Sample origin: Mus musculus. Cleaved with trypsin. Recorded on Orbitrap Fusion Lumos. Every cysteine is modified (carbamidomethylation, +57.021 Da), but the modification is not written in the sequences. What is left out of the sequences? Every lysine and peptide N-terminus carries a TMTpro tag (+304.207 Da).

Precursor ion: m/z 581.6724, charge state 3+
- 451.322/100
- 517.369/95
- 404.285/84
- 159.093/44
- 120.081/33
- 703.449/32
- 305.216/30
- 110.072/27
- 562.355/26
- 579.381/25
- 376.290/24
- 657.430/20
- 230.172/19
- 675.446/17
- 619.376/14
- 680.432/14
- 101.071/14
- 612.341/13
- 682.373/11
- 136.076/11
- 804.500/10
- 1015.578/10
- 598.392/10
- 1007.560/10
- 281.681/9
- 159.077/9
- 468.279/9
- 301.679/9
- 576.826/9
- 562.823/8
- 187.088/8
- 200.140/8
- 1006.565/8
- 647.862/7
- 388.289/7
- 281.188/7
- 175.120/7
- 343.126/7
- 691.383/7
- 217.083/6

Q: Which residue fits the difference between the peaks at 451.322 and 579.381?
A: The step is 128.059; glutamine (Q) has residue mass 128.059 and matches it.

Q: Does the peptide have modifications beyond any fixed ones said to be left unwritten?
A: Negative.

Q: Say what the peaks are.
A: y(1) +K = 451.322, y(2) +Q = 579.381, y(3) +T = 680.432, b(1) +V = 404.285, b(2) +I = 517.369, b(3) +W = 703.449, b(4) +T = 804.500, y(2)-NH3 = 562.355, y(2)-NH3²⁺ = 281.681, a(1) = 376.290, int. TG = 159.077, int. DT = 217.083, imm(Q) = 101.071, imm(W) = 159.093, intact tag = 305.216

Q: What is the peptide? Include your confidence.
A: VIWTGSDTQK (confidence 99%)

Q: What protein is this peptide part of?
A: Geranylgeranyl transferase type-2 subunit alpha (Rabggta, Q9JHK4), residues 320 to 329.

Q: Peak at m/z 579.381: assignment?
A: m/z 579.381 is y(2): the last 2 residues (QK), charge 1+.